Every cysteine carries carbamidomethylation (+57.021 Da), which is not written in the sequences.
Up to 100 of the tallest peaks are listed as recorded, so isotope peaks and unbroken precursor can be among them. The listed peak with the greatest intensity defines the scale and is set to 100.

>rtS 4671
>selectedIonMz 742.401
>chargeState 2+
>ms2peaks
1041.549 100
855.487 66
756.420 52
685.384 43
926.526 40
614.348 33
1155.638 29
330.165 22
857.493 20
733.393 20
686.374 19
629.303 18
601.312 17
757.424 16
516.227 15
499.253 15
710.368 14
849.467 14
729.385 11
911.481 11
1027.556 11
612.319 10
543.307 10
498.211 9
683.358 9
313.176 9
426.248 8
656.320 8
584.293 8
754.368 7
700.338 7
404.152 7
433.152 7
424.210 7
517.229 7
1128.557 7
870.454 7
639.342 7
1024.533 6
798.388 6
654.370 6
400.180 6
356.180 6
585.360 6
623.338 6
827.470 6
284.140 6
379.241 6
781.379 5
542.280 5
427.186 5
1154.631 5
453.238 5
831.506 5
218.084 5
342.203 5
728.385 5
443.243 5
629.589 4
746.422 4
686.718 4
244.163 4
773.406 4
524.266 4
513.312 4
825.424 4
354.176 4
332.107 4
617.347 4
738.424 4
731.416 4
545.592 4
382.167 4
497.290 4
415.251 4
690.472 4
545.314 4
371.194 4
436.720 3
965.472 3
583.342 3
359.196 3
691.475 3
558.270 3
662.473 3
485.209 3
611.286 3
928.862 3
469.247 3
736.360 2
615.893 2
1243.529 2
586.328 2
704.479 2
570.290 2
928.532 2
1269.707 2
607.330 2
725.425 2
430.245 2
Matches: unknown
Neutral mass: 1482.787 Da

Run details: Protein digestion was performed with trypsin. Recorded on timsTOF Pro.